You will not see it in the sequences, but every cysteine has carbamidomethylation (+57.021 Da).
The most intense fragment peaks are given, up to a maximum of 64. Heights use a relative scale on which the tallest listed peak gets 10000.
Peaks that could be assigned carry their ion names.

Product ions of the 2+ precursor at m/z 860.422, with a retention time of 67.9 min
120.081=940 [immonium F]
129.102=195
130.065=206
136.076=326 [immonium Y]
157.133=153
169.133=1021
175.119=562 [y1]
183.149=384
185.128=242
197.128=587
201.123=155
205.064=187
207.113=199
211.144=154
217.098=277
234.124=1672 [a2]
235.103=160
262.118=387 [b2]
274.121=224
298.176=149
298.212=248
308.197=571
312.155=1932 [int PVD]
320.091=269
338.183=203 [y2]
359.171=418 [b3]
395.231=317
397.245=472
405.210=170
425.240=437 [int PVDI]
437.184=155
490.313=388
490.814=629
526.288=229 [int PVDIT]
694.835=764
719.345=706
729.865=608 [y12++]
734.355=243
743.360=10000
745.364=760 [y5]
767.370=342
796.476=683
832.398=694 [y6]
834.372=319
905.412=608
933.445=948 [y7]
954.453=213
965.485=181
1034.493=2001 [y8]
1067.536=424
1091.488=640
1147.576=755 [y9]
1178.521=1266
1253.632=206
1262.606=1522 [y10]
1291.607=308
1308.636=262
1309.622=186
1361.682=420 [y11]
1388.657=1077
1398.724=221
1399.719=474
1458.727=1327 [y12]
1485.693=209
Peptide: NFPVDITTSPYFYR 99%
Modified residues: none
Formula: C82H114N18O23
Share of listed intensity explained: 38%
Cleavages seen: 10 of 13
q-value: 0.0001
Taxon: Psylliodes chrysocephalus
Likely also present: FSPPISWADQWTER/2 at m/z 860.41, with 405.210 = y3, 719.345 = y5, 834.372 = y6, 905.412 = y7, 1091.488 = y8, 1178.521 = y9, 1291.607 = y10, 1388.657 = y11

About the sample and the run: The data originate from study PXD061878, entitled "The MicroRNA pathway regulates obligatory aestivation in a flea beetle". Sample organism: Psylliodes chrysocephalus. Peptides were produced with trypsin as the protease. The mass spectrometer used was Q Exactive, with HCD as the fragmentation method.